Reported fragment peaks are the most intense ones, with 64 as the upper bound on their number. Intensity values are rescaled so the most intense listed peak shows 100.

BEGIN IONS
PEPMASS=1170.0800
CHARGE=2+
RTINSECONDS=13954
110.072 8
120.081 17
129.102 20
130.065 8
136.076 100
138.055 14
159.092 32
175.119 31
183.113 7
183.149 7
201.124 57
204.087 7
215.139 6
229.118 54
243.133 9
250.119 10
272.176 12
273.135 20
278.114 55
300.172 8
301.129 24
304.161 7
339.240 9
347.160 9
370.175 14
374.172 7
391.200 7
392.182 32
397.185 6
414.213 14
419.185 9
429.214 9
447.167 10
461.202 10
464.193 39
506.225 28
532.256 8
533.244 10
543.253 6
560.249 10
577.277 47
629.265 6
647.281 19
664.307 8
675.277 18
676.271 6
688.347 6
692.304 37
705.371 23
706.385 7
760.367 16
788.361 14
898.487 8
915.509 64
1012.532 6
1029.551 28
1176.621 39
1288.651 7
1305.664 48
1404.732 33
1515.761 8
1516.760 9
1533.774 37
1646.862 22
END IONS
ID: DLYNWLEVEFNPLKLC[+57.0215]ER with an M+1 precursor
Chance of being right: 90%
Mods: carbamidomethylation on C16 | Chemical formula: C107H160N26O31S | Calculated monoisotopic mass: 2337.1464 Da | Intensity explained: 84% | Bonds covered: 15 of 17 | Organism: Homo sapiens | Precursor neutral mass: 2338.145 Da (M+1 peak)
Ions assigned:
m/z 120.081: immonium F
m/z 136.076: immonium Y
m/z 159.092: immonium W
m/z 175.119: y1
m/z 201.124: a2
m/z 215.139: internal LE-CO
m/z 229.118: b2
m/z 243.133: internal LE
m/z 250.119: internal YN-CO
m/z 272.176: internal WL-CO
m/z 273.135: internal NW-CO
m/z 278.114: internal YN
m/z 300.172: internal WL
m/z 301.129: internal NW
m/z 304.161: y2
m/z 339.240: internal PLK
m/z 374.172: b3-H2O
m/z 391.200: internal LYN
m/z 392.182: b3
m/z 414.213: internal NWL
m/z 429.214: internal WLE
m/z 447.167: y3-NH3
m/z 464.193: y3
m/z 506.225: b4
m/z 543.253: internal NWLE
m/z 560.249: y4-NH3
m/z 577.277: y4
m/z 664.307: a5
m/z 675.277: b5-NH3
m/z 688.347: y5-NH3
m/z 692.304: b5
m/z 705.371: y5
m/z 788.361: b6-NH3
m/z 898.487: y7-NH3
m/z 915.509: y7
m/z 1012.532: y8-NH3
m/z 1029.551: y8
m/z 1176.621: y9
m/z 1305.664: y10
m/z 1404.732: y11
m/z 1515.761: y12-H2O
m/z 1516.760: y12-NH3
m/z 1533.774: y12
m/z 1646.862: y13

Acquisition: Sample organism: Homo sapiens. Experimental condition: strain: ZR-75-1; material: cultured breast cancer cells; health: breast carcinoma cell line; method: label-free LC-MS/MS, Q Exactive. Protein cleavage by trypsin. Fragmentation was carried out by HCD.